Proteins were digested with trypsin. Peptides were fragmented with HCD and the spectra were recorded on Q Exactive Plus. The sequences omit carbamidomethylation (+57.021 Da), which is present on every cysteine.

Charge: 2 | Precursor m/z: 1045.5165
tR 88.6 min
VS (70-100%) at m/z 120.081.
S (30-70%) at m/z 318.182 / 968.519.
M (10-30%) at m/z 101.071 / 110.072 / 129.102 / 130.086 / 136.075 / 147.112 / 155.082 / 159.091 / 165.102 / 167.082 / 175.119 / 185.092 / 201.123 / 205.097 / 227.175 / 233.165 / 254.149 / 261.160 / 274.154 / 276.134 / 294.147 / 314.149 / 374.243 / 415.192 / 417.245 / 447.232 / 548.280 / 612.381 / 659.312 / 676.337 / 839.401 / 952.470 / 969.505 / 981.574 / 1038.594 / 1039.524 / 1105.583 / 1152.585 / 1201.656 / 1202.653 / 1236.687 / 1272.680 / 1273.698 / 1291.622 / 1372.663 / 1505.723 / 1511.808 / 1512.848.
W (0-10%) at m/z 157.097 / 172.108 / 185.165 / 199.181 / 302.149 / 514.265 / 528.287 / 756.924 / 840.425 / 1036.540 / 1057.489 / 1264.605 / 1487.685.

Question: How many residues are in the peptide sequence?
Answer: 18 residues long.

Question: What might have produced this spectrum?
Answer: FGIVDADGYLSLYQTNWK [high, 99%]

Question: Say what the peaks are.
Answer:
ion	m/z
y1 +K	147.11
y3 +NW	447.23
y4 +T	548.28
y5 +Q	676.34
y6 +Y	839.40
y7 +L	952.47
y8 +S	1039.52
y9 +L	1152.59
y11 +GY	1372.66
y12 +D	1487.69
b2 +FG	205.10
b3 +I	318.18
b4 +V	417.25
y1-H2O	129.10
y1-NH3	130.09
y5-NH3	659.31
b5-H2O	514.27
imm(Q)	101.07
imm(F)	120.08
imm(Y)	136.08
imm(W)	159.09

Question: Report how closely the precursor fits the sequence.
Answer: The m/z should be 1045.5151 in theory, so the error is +1.3 ppm.